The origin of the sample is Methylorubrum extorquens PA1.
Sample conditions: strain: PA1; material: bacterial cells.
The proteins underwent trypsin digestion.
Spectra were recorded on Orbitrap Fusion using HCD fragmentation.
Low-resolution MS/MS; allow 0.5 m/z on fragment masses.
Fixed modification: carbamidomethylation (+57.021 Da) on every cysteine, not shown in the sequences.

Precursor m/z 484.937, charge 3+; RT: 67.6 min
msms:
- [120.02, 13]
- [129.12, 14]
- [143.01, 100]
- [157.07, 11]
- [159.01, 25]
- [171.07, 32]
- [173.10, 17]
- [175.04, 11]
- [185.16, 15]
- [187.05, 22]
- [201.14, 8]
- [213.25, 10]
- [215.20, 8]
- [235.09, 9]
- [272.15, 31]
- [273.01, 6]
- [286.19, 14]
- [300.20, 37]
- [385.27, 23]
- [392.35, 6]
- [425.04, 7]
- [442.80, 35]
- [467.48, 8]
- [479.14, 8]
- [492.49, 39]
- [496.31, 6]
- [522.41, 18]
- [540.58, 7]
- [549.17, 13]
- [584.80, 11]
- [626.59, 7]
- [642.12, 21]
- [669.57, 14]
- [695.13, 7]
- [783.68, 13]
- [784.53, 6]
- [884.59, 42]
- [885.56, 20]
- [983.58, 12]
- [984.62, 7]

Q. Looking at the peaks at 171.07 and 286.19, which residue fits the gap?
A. The distance between the peaks is 115.12, which fits the residue mass of aspartate (D), 115.03.

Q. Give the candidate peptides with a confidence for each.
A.
  AVDALVTNFHLPR, probability 0.99

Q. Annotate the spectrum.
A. immonium F (120.02), a2 (143.01), y1-18 (157.07), b2 (171.07), y1 (175.04), y2 (272.15), b3 (286.19), y3 (385.27), y6^2 (392.35), y7^2 (442.80), p-18^3 (479.14), y8^2 (492.49), y4 (522.41), y9^2 (549.17), y10^2 (584.80), y11^2 (642.12), y5 (669.57), y6 (783.68), y7 (884.59), y7 isotope (885.56), y8 (983.58), y8 isotope (984.62)

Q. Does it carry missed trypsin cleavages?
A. The peptide contains none.